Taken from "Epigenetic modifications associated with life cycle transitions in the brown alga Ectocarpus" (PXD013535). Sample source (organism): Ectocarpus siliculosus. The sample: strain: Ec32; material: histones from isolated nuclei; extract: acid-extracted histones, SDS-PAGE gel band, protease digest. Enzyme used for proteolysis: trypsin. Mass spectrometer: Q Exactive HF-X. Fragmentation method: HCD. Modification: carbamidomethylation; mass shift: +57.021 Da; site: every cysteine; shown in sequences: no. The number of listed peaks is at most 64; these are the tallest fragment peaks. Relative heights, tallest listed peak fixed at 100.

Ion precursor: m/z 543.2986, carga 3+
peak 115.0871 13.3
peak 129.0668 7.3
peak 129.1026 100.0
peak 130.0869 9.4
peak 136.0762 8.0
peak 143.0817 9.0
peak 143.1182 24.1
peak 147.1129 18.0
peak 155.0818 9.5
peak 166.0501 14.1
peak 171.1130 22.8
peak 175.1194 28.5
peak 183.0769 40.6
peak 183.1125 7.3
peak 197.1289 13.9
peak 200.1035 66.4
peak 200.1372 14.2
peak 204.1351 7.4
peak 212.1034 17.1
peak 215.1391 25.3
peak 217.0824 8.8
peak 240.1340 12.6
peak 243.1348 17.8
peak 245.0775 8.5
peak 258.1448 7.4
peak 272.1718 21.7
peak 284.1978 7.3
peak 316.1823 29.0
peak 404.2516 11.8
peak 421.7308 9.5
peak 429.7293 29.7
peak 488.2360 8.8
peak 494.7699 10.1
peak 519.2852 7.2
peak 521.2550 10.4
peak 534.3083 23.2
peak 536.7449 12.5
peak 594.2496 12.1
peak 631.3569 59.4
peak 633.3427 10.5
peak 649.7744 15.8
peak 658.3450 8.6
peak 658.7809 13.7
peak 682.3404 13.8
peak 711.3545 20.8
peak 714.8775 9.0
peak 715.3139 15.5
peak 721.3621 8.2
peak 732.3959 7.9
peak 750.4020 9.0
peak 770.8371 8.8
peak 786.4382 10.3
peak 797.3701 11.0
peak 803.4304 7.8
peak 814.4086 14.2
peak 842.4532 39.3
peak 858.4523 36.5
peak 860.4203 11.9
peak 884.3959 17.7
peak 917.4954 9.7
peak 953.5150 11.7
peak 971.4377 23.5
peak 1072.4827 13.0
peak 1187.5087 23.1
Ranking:
1. KAVTEKEPNPPVYR - 90%
Mods: none
Precursor mass error: +0.6 ppm
Cleavages seen: 6 of 13
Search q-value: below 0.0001
Order not fixed by the main ion series: V3-E7, P8-N9, P11-Y13
Peaks accounted for: 136.08 is Imm-Y | 175.12 is y1 | 183.11 is b2-NH3 | 200.14 is b2 | 316.18 is y5²⁺ | 421.73 is y7²⁺ | 488.24 is int(TEKE) | 534.31 is y4 | 631.36 is y5 | 714.88 is y12²⁺ | 750.40 is y13²⁺ | 786.44 is b7 | 842.45 is y7